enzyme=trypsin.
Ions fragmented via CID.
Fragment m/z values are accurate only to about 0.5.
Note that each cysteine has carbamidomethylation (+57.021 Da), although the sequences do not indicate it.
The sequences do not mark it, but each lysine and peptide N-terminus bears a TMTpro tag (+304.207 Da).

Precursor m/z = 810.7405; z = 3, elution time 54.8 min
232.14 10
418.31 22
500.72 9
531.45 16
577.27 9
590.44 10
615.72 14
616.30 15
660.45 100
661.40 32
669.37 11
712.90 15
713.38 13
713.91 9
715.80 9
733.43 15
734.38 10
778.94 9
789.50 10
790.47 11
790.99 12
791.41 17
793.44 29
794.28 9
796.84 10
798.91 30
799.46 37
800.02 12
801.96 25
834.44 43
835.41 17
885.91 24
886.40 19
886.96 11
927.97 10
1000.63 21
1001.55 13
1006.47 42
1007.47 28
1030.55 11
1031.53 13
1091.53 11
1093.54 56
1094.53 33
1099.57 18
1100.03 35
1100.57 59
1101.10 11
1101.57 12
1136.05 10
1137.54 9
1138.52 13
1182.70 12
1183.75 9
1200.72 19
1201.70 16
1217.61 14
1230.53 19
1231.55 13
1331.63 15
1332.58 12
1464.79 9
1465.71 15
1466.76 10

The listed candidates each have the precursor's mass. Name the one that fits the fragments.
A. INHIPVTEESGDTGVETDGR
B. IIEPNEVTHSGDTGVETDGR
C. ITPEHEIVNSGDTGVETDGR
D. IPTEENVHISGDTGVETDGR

(B)

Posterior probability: 99%
Assigned peaks: y2+ at 232.14, b1+ at 418.31, b2+ at 531.45, y5+ at 577.27, y12++ at 615.72, b3+ at 660.45, b3+ isotope at 661.40, b9++ at 669.37, b10++ at 712.90, y14++ at 715.80, y7+ at 733.43, b12++ at 798.91, y8+ at 834.44, y8+ isotope at 835.41, y17++ at 885.91, b6+ at 1000.63, b6+ isotope at 1001.55, y10+ at 1006.47, y10+ isotope at 1007.47, y11+ at 1093.54, y11+ isotope at 1094.53, b18++ at 1100.03, b8-H2O+ at 1182.70, b8-H2O+ isotope at 1183.75, b8+ at 1200.72, b8+ isotope at 1201.70, y12+ at 1230.53, y12+ isotope at 1231.55, y13+ at 1331.63, y13+ isotope at 1332.58